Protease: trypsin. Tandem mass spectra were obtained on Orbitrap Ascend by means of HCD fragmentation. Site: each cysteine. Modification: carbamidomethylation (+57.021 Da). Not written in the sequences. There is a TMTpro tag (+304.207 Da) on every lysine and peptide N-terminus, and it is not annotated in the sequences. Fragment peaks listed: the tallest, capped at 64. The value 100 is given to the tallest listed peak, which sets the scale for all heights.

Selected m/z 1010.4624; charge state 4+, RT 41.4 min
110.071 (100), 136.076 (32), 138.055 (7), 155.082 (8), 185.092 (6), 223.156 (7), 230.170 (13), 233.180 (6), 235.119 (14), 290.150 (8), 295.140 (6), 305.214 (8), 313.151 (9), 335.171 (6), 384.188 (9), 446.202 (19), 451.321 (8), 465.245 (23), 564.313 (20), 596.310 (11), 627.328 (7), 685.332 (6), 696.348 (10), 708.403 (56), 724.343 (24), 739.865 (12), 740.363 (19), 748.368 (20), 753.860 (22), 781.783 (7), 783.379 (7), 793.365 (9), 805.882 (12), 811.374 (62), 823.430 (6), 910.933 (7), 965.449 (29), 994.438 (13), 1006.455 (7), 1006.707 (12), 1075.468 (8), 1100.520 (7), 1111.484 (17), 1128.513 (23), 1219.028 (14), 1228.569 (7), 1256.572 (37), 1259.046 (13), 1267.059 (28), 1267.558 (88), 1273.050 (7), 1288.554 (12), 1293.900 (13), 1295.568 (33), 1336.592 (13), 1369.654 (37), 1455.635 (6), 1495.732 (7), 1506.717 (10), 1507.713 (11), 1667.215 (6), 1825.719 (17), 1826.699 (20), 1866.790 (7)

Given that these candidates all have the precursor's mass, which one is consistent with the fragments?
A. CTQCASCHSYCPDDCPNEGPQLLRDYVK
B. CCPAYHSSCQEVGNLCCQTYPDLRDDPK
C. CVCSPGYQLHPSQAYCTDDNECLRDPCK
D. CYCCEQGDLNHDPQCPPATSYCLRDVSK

Candidate C: CVCSPGYQLHPSQAYCTDDNECLRDPCK. Matched b and y ions stand at 2 for A, 4 for B, 18 for C and 2 for D.

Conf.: 99%
Labelled peaks: {"imm H": 110.071, "b4": 811.374, "y3": 708.403, "b9": 1369.654, "b8": 1256.572, "imm Y": 136.076, "b6": 965.449, "y18^2": 1267.059, "b3": 724.343, "b7": 1128.513, "b1": 465.245, "b10^2": 753.860, "y9^2": 748.368, "b2": 564.313, "internal PGYQ": 446.202, "internal HP": 235.119, "y10^2": 805.882, "b10 M+1": 1507.713, "b10": 1506.717, "a3": 696.348, "b4-H2O": 793.365, "internal PSQA": 384.188, "internal PSQ": 313.151, "y14^2": 1075.468, "internal PG": 155.082, "intact tag": 305.214, "y1": 451.321, "a7": 1100.520, "y9": 1495.732, "a4": 783.379, "a8": 1228.569, "internal PSQ-H2O": 295.140, "y4": 823.430, "internal SP": 185.092}